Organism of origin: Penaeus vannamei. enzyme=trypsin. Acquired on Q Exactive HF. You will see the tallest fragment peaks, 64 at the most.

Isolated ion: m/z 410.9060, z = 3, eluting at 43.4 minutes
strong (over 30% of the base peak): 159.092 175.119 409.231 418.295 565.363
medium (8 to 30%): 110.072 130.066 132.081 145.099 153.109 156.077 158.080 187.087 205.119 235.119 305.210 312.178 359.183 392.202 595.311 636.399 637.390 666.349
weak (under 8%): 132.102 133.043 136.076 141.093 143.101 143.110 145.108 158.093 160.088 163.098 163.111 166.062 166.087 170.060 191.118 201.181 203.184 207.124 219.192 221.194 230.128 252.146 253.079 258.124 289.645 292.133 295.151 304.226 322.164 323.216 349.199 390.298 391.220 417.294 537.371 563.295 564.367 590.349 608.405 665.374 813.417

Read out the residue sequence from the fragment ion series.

Given a precursor m/z of 410.9060 and a charge of 3+, the neutral mass equals 1229.696 Da.

The y series is read from the C-terminus and starts from water plus a proton (19.018):
y1 175.119: +156.101 = R
y2 312.178: +137.059 = H
y3 409.231: +97.053 = P
y4 595.311: +186.080 = W
y5 666.349: +71.038 = A
y6 813.417: +147.068 = F
Last y ion to whole peptide (MH+): 417.29 = L/I with the terminal +304.21

b series, read from the N-terminus, starting from a proton (1.007):
b1 418.295: +417.288 = L/I with the terminal +304.21
b2 565.363: +147.068 = F
b3 636.399: +71.036 = A

The spectrum matches [iTRAQ8plex]-IFAWPHR, whose calculated mass is 1229.698 Da. The mass differences alone cannot distinguish L from I.

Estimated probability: 99%
Peak assignments:
175.119,y1
312.178,y2
409.231,y3
205.119,y3^2
595.311,y4
666.349,y5
813.417,y6
418.295,b1
565.363,b2
636.399,b3
158.093,y1-NH3
295.151,y2-NH3
391.220,y3-H2O
392.202,y3-NH3
289.645,y4-NH3^2
390.298,a1
537.371,a2
608.405,a3
207.124,internal PH-CO
230.128,internal AW-CO
235.119,internal PH
258.124,internal AW
110.072,imm. H
159.092,imm. W